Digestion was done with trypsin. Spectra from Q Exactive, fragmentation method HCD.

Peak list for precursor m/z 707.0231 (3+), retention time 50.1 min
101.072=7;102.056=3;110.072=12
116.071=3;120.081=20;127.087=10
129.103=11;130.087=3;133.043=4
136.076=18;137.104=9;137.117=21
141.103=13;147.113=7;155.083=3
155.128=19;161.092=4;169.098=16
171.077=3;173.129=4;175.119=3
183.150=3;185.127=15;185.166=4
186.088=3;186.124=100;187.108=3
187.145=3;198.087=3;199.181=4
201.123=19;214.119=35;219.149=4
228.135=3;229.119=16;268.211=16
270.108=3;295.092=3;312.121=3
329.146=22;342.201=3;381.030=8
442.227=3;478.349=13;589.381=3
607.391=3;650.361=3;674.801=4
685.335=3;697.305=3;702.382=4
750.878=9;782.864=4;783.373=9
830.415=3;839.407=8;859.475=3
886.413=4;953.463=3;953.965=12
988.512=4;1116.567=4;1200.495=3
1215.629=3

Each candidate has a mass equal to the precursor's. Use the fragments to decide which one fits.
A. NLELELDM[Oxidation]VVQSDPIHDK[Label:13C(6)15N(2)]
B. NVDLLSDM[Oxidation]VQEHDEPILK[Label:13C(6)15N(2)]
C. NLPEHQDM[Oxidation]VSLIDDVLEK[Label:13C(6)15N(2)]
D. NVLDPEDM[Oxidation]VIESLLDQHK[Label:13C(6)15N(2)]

Candidate B.

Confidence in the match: 99%
Peak identities: 155.128 (y1), 268.211 (y2), 478.349 (y4), 607.391 (y5), 859.475 (y7), 988.512 (y8), 1116.567 (y9), 1215.629 (y10), 782.864 (y13++), 839.407 (y14++), 953.463 (y16++), 214.119 (b2), 329.146 (b3), 442.227 (b4), 137.117 (y1-H2O), 589.381 (y5-H2O), 830.415 (y14-H2O++), 312.121 (b3-NH3), 886.413 (b8-H2O), 186.124 (a2), 173.129 (internal LS-CO), 201.123 (internal LS), 228.135 (internal VQ), 229.119 (internal DL), 342.201 (internal DLL), 101.072 (imm Q), 102.056 (imm E), 110.072 (imm H)